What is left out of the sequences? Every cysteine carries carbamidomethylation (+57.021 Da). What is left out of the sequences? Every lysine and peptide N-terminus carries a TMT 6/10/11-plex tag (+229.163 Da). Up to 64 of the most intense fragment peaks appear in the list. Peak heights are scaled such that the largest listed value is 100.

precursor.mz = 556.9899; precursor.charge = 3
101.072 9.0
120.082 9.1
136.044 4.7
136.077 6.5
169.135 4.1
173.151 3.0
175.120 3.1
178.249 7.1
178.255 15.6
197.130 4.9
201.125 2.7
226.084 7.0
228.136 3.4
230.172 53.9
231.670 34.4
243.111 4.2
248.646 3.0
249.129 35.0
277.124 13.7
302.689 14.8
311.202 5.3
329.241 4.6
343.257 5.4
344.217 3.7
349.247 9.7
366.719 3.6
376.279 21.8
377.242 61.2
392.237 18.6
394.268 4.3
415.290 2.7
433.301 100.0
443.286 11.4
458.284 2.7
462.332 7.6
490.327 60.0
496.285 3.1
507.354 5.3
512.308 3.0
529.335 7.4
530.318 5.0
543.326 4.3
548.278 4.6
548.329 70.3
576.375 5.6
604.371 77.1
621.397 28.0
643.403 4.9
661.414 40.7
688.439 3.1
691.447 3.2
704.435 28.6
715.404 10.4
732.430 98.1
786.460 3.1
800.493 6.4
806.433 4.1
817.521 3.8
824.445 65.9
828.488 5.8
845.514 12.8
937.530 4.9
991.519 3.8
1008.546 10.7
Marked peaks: imm. Q 101.07; imm. F 120.08; IN internal 228.14; cleaved tag 230.17; NQ internal 243.11; IM[+31.9898]-CO internal 249.13; IM[+31.9898] internal 277.12; a1 349.25; y1 376.28; b1 377.24; y2-H2O 415.29; y2 433.30; a2 462.33; b2 490.33; y3-H2O 530.32; y3 548.33; a3 576.38; b3 604.37; y4-H2O 643.40; y4 661.41; a4 704.44; b4-NH3 715.40; b4 732.43; y5-H2O 806.43; a5 817.52; y5 824.45; b5-NH3 828.49; b5 845.51; y6 937.53; b6-NH3 991.52; b6 1008.55
Possible identities:
#1 FINQIM[+31.9898]LDGK	fairly high
Modified residues: dioxidation on M6
Calculated monoisotopic mass: 1667.9322 Da
Explained intensity: 78%
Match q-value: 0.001
Species: Desulfitobacterium hafniense
Residues whose order the peaks leave open: none

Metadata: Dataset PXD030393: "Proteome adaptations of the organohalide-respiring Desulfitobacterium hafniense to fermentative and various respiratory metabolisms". In terms of species, the sample is from Desulfitobacterium hafniense DCB-2. Recorded for this sample: strain: DCB-2; material: cells; extract: OFF-Gel peptide fraction; fraction: 06. For digestion, trypsin was used. For these measurements the instrument was Orbitrap Fusion Lumos and fragmentation was done by HCD.